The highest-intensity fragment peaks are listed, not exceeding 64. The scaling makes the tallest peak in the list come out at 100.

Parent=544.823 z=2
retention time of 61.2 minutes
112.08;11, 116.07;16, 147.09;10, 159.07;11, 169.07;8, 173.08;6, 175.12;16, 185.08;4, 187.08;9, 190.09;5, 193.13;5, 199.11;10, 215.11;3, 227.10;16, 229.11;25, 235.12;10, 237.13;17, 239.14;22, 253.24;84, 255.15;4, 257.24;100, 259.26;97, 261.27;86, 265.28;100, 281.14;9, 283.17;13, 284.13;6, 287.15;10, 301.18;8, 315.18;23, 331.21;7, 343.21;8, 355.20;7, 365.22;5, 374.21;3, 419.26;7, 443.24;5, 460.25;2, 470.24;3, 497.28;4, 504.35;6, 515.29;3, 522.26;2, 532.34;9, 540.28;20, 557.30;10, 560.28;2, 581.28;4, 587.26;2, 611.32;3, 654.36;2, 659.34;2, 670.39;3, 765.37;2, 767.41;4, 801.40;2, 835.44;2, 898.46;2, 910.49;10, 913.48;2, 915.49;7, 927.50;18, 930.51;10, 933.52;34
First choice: (tmtpro)-NLPEGVR
ID confidence: 90%
Modified residues: a TMTpro tag on the N-terminus | Cleavages seen: 4 of 6 | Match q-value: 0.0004
Identified fragments:
y3 331.21
b1 419.26
y4 460.25
a2 504.35
b2 532.34
y5-NH3 540.28
y5 557.30
y6 670.39

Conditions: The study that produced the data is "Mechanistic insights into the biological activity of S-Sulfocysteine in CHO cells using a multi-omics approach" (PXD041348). Material from Cricetulus griseus was analysed. Proteolysis: trypsin. Data were collected on timsTOF Pro.